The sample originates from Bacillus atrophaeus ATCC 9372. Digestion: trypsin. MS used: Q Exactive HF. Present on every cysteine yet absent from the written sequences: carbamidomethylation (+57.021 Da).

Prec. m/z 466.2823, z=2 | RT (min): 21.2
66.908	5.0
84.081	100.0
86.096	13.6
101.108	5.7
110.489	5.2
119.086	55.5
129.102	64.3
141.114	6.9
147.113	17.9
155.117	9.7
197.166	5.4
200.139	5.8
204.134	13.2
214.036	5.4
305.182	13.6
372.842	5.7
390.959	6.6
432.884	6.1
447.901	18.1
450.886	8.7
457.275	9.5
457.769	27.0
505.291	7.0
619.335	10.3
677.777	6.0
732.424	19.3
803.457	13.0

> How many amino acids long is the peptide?
Its length is 9 residues.

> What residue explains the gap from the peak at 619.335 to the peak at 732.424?
The step is 113.089; leucine or isoleucine (L/I) has residue mass 113.084 and matches it.

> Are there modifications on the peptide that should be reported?
No modifications to list.

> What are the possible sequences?
KALNSLTGK (confidence 99%)

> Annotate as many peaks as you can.
84.081 imm K-NH3, 86.096 imm L/I, 101.108 a1, 129.102 y1-H2O, 147.113 y1, 200.139 b2, 204.134 y2, 305.182 y3, 457.275 p-H2O 2+, 457.769 p-NH3 2+, 505.291 y5, 619.335 y6, 732.424 y7, 803.457 y8